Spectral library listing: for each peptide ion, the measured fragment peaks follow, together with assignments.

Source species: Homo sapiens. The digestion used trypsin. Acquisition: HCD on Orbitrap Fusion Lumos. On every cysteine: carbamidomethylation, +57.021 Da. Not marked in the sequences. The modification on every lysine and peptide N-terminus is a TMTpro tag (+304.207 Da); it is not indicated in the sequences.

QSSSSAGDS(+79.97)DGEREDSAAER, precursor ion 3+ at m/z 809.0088
(112.087,6) "imm. R-NH3"
(158.964,17)
(159.076,7) "int(SA)"
(175.119,70) "y1+"
(230.170,13)
(269.124,8)
(272.172,17)
(287.135,7) "y2-NH3+"
(305.214,12) "whole tag"
(357.394,6)
(358.172,7) "y3-NH3+"
(433.273,20) "b1+"
(467.222,11) "y8++"
(495.268,46)
(520.305,7) "b2+"
(533.268,68) "y5+"
(560.254,92) "y10++"
(587.242,8)
(607.174,6)
(607.336,9) "b3+"
(617.767,24) "y11++"
(643.765,7)
(648.294,18) "y6+"
(652.279,15) "y12-H3PO4++"
(689.906,11)
(694.369,7) "b4+"
(709.792,10) "y13-H3PO4++"
(710.918,9)
(759.871,15)
(759.907,12)
(759.974,8)
(763.389,9) "b5-H2O+"
(767.007,6)
(768.879,7)
(770.344,16)
(776.347,100) "precursor-H3PO4+++"
(777.336,14) "y7+"
(781.402,7) "b5+"
(801.525,6)
(852.440,7) "b6+"
(897.888,10) "b15-H3PO4++"
(945.389,7)
(947.885,17) "y19-H3PO4++"
(963.398,8)
(1006.464,9)
(1024.479,24) "b8+"
(1072.448,6)
(1076.443,7)
(1076.948,11)
(1083.449,34)
(1086.957,30)
(1093.388,8)
(1102.476,12) "y10-NH3+"
(1119.502,20) "y10+"
(1208.534,15) "b10-H3PO4+"
(1218.805,6)
(1292.305,6)
(1431.915,6)
(1458.574,7)
(1598.626,7)
(1634.625,11)
(1636.646,7)
(1776.905,6)
(1929.728,7)
P(correct): 99%

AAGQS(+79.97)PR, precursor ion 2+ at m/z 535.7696
(112.087,1) "imm. R-NH3"
(140.082,1)
(158.093,2) "y1-NH3+"
(167.082,1)
(175.119,14) "y1+"
(212.140,2)
(230.171,3)
(233.181,1)
(250.119,2)
(254.162,3) "y2-H2O+"
(255.146,8) "y2-NH3+"
(272.173,65) "y2+"
(305.215,2) "whole tag"
(324.168,5)
(341.194,2) "y3-H3PO4+"
(348.258,3) "a1+"
(376.253,11) "b1+"
(377.216,5)
(385.729,2)
(435.200,1)
(447.290,8) "b2+"
(452.227,1)
(469.253,1) "y4-H3PO4+"
(469.756,3)
(477.777,3)
(478.270,2)
(486.783,100) "precursor-H3PO4++"
(495.788,25)
(504.312,10) "b3+"
(521.339,2)
(526.275,2) "y5-H3PO4+"
(580.286,1)
(597.313,4) "y6-H3PO4+"
(604.376,2) "a4+"
(632.371,7) "b4+"
(668.350,2)
(701.393,20) "b5-H3PO4+"
(719.403,6)
(740.385,2)
(743.394,4)
(794.397,3)
(797.407,2)
(800.416,4)
(811.422,15)
(812.420,28)
(814.432,11)
(815.432,16)
(817.439,27)
(829.432,2)
(830.431,4)
(832.442,2)
(833.442,2)
(835.450,4)
(840.415,1)
(842.424,2)
(845.433,1)
P(correct): 99%

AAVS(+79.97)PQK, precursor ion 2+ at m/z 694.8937
(110.071,36)
(112.050,20)
(112.087,10)
(115.087,9)
(120.081,9)
(136.062,38)
(136.076,16)
(152.057,22)
(157.097,12)
(158.092,10)
(167.081,26)
(169.061,11)
(171.076,10)
(173.128,30)
(175.119,48)
(178.166,8)
(179.170,10)
(185.092,11)
(186.087,12)
(195.076,11)
(199.071,11)
(199.108,18)
(227.102,10)
(230.170,62)
(232.177,16)
(233.180,24)
(248.193,13)
(272.172,15)
(305.214,100) "whole tag"
(323.225,30)
(348.257,13) "a1+"
(376.251,27) "b1+"
(388.288,74)
(406.262,10)
(420.242,9)
(433.273,20)
(447.288,23) "b2+"
(451.320,82) "y1+"
(461.304,12)
(462.728,23)
(497.259,8)
(511.718,10)
(520.305,13)
(538.352,28)
(545.765,12)
(546.356,13) "b3+"
(548.372,46)
(576.273,19)
(615.378,17) "b4-H3PO4+"
(645.905,25) "precursor-H3PO4++"
(654.910,17)
(657.363,9)
(666.411,12)
(676.431,28) "y3+"
(719.386,15)
(751.380,13)
(779.495,9)
(817.345,10)
(850.446,13)
(866.527,9)
(912.999,9)
(1129.665,9)
(1130.664,13)
(1135.684,19)
P(correct): 98%

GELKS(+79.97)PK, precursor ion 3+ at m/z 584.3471
(110.071,34)
(136.062,11)
(136.076,19)
(139.086,11)
(167.081,15)
(175.119,53)
(199.108,15)
(227.102,26)
(230.170,43)
(232.177,13)
(233.180,23)
(241.082,11)
(305.214,75) "whole tag"
(323.225,26)
(348.257,12)
(376.252,13)
(387.737,11)
(388.288,66)
(451.320,78) "y1+"
(461.304,16)
(491.279,10) "b2+"
(502.366,10)
(518.836,15) "b4++"
(524.294,11)
(524.620,15)
(529.628,11)
(530.296,66)
(530.362,13) "y2-H2O+"
(536.299,20)
(548.372,100) "y2+"
(551.628,33)
(551.688,49) "precursor-H3PO4+++"
(553.346,39) "b5-H3PO4++"
(557.692,39)
(562.352,19)
(610.878,11)
(617.393,20) "y3-H3PO4+"
(645.389,10)
(705.864,12)
(713.870,11)
(714.372,33)
(714.873,71)
(716.380,22)
(716.880,27)
(717.381,32)
(730.478,15)
(746.870,12)
(746.961,43)
(748.968,27)
(749.469,36)
(755.967,16)
(757.973,10)
(758.475,16)
(842.550,14)
(1330.776,21)
(1332.776,30)
(1334.776,19)
(1336.802,10)
(1338.800,23)
(1340.804,16)
(1342.813,31)
(1344.811,17)
(1350.787,14)
(1362.821,18)
P(correct): 98%

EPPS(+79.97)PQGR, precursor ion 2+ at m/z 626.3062
(112.087,5) "imm. R-NH3"
(158.092,5) "y1-NH3+"
(167.081,4)
(175.119,20) "y1+"
(190.053,4)
(226.119,7) "int(PQ)"
(230.170,9)
(232.140,7) "y2+"
(233.180,5)
(262.151,6)
(264.134,5)
(295.140,9)
(305.215,24) "whole tag"
(383.725,10)
(388.288,16)
(397.722,8)
(403.222,5)
(406.262,18) "a1+"
(434.257,87) "b1+"
(439.241,4) "y4-H2O+"
(440.225,6) "y4-NH3+"
(451.320,9)
(456.566,5)
(457.252,68) "y4+"
(466.241,4)
(492.220,4)
(492.241,9)
(509.247,14)
(526.274,25) "y5-H3PO4+"
(531.310,8) "b2+"
(534.267,7)
(535.289,4)
(548.373,7)
(568.313,6)
(568.343,5)
(569.800,9)
(577.318,100) "precursor-H3PO4++"
(577.346,5)
(586.323,32)
(586.354,9)
(605.322,4)
(606.325,4)
(607.269,5)
(623.327,7) "y6-H3PO4+"
(652.837,5)
(678.358,5)
(684.344,4)
(690.369,37)
(697.384,14) "b4-H3PO4+"
(703.353,13)
(715.395,4)
(720.379,65) "y7-H3PO4+"
(738.390,17)
(791.390,6)
(975.472,4)
(976.470,7)
(981.486,7)
(992.493,19)
(993.493,45)
(996.504,9)
(997.508,13)
(998.511,38)
(1011.503,8)
(1016.522,7)
P(correct): 99%